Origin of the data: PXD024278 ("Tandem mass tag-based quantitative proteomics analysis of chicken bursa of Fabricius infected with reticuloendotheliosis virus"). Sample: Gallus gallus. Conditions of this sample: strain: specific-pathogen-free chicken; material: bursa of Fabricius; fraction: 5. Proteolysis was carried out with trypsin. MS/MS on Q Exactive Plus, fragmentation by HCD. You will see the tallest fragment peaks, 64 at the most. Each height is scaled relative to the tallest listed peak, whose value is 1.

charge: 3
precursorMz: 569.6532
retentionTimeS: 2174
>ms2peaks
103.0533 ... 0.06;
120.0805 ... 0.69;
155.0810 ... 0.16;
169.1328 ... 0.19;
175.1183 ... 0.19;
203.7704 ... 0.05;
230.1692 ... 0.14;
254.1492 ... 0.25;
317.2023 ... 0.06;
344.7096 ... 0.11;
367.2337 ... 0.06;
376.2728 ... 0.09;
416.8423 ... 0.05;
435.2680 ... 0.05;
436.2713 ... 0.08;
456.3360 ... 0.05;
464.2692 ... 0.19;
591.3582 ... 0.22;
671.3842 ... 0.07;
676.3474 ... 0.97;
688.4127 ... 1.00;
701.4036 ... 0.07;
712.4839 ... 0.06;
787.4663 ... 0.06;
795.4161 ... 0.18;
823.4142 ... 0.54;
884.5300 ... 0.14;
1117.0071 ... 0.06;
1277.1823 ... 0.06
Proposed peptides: {"(+229.16)-SFPDFPVPGVLFR": 0.99}
Chemical formula: C81[13C]4H124N17[15N]O19
Calculated mass: 1705.9395 Da
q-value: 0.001
Protein's organism: Gallus gallus
Matched peaks:
y1+ 175.12
y3+ 435.27
y5+ 591.36
y6+ 688.41
y6++ 344.71
y8+ 884.53
b1+ 317.20
b2+ 464.27
b4+ 676.35
b5+ 823.41
y6-NH3+ 671.38
a2+ 436.27
a5+ 795.42
int. PG 155.08
int. VPG 254.15
int. PGVL 367.23
immonium F 120.08
cleaved tag 230.17